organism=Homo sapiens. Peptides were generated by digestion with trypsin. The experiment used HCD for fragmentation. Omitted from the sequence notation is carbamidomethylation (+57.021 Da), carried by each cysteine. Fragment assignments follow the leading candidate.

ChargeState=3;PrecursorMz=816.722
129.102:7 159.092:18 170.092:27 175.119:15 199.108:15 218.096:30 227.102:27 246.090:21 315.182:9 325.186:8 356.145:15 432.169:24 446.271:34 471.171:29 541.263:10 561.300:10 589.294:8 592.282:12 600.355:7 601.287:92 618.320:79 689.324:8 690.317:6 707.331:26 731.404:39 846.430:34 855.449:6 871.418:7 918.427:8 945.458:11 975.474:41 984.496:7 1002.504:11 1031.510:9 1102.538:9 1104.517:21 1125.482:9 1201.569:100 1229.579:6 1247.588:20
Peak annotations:
y1	175.119
y4	446.271
y5	561.300
y6	618.320
y7	731.404
y8	846.430
y9	975.474
y10	1104.517
y11	1201.569
y11^2	601.287
y17^2	871.418
b2	246.090
b3	432.169
b5	707.331
b8	918.427
b9	1031.510
b11	1247.588
y11-18^2	592.282
b5-18	689.324
b11-18	1229.579
a2	218.096
internal EP-28	199.108
internal EP	227.102
internal WK	315.182
internal PGGL	325.186
internal EPE	356.145
internal PEED	471.171
internal PGGLSE	541.263
immonium W	159.092
Rank 1: NMWKFPGGLSEPEEDIGDTAVR
Confidence: 99%
Mods: none | Formula: C107H162N28O36S | Explained intensity: 88% | Cleavages seen: 14 of 21 | Source protein: Nucleoside diphosphate-linked moiety X motif 6 (NUDT6, P53370) | Precursor neutral mass: 2447.144 Da | Order not shown by the fragments: N1-M2, K4-F5, P6-G8, S10-E11, T19-V21